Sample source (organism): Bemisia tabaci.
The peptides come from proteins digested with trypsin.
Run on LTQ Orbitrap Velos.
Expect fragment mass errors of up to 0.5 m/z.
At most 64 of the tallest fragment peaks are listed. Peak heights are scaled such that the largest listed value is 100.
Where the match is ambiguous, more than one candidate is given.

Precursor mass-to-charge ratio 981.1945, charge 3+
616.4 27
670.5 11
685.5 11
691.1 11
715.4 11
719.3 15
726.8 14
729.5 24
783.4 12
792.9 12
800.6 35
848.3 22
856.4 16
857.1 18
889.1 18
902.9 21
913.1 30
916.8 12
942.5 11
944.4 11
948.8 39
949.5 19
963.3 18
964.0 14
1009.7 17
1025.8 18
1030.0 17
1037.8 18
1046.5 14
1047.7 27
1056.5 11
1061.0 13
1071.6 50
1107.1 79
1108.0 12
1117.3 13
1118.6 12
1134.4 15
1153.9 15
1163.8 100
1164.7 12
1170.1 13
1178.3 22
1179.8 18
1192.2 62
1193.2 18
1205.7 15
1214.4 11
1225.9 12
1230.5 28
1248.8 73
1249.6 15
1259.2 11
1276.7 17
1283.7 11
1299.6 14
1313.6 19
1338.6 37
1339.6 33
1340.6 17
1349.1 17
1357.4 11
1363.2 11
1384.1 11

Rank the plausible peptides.
KTFGVPIAMHQAVAFILADMAIGIEAAR
Probability correct: 99%
Other possibilities: nothing close

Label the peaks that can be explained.
616.4 -> y6+; 729.5 -> y7+; 800.6 -> y8+; 1046.5 -> y10+; 1230.5 -> y12+; 691.1 -> b13++; 726.8 -> b14++; 913.1 -> b17++; 948.8 -> b18++; 1071.6 -> b20++; 1107.1 -> b21++; 1163.8 -> b22++; 1192.2 -> b23++; 1248.8 -> b24++; 1313.6 -> b25++; 1349.1 -> b26++

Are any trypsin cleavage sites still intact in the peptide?
Cleavage was missed after K1, for a total of 1.